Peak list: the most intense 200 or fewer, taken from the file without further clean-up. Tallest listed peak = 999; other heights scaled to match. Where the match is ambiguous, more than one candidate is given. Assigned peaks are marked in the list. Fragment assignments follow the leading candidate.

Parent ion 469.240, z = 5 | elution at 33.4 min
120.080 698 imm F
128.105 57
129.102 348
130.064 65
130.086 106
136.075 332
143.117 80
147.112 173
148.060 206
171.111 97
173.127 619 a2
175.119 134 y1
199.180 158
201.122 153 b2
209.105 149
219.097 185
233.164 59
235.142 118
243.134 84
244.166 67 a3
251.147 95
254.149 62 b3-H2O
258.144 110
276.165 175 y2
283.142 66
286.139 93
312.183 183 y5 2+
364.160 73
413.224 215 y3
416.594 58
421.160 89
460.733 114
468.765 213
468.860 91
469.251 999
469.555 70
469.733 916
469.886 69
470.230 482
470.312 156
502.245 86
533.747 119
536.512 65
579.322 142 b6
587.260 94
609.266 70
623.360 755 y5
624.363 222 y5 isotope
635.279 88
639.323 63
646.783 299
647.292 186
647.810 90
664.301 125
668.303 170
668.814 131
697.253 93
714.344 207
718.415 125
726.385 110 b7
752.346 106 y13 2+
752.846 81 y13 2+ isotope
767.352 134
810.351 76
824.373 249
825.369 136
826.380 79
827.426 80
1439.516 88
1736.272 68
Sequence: SIAHGLFLDQSHDNPSPIHTR [fairly high]
Mods: none; Calculated monoisotopic mass: 2341.1563 Da; Backbone bonds with an ion: 8 of 20; Protein match: Glycogen debranching enzyme (agl-1, O62334); Protein's organism: Caenorhabditis elegans; Measured neutral mass: 2341.164 Da; Order not shown by the fragments: S1-I2, A3-L6, D9-S16, P17-I18

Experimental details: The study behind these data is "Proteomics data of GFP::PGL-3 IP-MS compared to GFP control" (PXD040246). Species sampled: Caenorhabditis elegans. The sample: material: embryos; treatment: heat stress (26 °C); extract: GFP-Trap immunoprecipitation. Digested with trypsin. MS/MS on Orbitrap Exploris 480, fragmentation by HCD.